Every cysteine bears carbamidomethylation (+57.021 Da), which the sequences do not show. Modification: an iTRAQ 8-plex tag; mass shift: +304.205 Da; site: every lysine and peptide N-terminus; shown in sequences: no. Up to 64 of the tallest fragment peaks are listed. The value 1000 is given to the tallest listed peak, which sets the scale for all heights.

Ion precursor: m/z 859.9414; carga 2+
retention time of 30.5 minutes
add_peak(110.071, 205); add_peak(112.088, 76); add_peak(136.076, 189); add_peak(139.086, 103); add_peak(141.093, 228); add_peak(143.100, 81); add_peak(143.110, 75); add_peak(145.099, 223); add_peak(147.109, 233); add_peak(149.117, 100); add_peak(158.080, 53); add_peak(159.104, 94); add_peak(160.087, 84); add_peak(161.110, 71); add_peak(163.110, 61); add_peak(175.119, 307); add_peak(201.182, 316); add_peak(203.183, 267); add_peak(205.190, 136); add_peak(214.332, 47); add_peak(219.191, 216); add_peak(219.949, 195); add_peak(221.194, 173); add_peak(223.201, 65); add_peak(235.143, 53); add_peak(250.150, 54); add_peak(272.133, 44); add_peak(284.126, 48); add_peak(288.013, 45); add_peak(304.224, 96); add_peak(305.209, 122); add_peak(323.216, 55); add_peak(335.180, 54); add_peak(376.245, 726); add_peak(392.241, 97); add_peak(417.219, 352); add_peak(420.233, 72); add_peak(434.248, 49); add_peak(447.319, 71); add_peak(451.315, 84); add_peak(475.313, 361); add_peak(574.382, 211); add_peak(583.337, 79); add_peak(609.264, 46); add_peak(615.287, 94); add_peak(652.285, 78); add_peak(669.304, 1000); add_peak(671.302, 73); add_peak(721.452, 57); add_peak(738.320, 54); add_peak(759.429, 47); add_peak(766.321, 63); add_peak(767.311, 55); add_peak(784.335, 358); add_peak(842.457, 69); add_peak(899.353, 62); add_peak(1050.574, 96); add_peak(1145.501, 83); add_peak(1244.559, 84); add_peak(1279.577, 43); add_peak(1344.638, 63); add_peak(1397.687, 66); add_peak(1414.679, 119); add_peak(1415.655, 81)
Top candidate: AVVFVDN[+0.9840]HDNQR
Confidence: 99%
Modified residues: deamidation on N7
Elemental formula: C67[13C]7H115N22[15N]O24
Calculated monoisotopic mass: 1717.8691 Da
Share of listed intensity explained: 49%
Bond coverage: 9 of 11
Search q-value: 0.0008
Measured neutral mass: 1717.868 Da
Assignments: immonium H 110.071; immonium R-17 112.088; y1 175.119; cleaved tag 305.209; b1 376.245; y3 417.219; a2 447.319; b2 475.313; b3 574.382; y5-17 652.285; y5 669.304; b4 721.452; y6-18 766.321; y6-17 767.311; y6 784.335; y7 899.353; b7 1050.574; y9 1145.501; y10 1244.559

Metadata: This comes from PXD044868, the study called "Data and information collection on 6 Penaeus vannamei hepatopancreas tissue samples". The sample analysed here came from Penaeus vannamei. Conditions of this sample: material: hepatopancreas; treatment: white spot syndrome virus infection; time: 12 h post infection. Enzyme used for proteolysis: trypsin. Measurements were performed with Q Exactive HF as the instrument.